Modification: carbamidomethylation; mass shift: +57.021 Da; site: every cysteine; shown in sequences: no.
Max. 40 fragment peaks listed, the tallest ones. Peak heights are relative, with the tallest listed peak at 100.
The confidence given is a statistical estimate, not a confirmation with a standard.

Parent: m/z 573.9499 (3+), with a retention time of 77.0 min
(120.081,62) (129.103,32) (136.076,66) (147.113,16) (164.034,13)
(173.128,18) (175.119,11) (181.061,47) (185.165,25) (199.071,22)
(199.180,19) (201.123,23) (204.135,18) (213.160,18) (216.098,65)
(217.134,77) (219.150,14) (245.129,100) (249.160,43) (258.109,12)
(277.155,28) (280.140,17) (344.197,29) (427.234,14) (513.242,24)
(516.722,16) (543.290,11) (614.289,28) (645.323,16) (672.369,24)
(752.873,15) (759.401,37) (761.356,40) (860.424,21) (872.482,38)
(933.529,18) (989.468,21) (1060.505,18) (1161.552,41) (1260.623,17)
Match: SQPFVTAEVFTGHDGK, probability 0.99
PTMs: none
Formula: C77H114N20O25
Calculated mass: 1718.8264 Da
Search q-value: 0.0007
Source protein: ATP synthase subunit beta (NEMVEDRAFT_v1g230667, A7SPP0)
Position in protein: 353-368
Peptide ends: one end was not made by the enzyme
Interpreted peaks: [(120.081, "immonium F"), (129.103, "y1-H2O"), (147.113, "y1"), (199.071, "b2-NH3"), (204.135, "y2"), (216.098, "b2"), (344.197, "internal-PFV"), (513.242, "y5"), (614.289, "y6"), (645.323, "internal-PFVTAE"), (752.873, "y14²⁺"), (761.356, "y7"), (860.424, "precursor²⁺"), (989.468, "y9"), (1060.505, "y10"), (1161.552, "y11"), (1260.623, "y12")]

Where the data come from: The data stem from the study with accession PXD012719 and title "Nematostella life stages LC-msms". Sample organism: Nematostella vectensis. The peptides result from digestion with trypsin. Spectra were acquired by HCD fragmentation; the instrument was Q Exactive.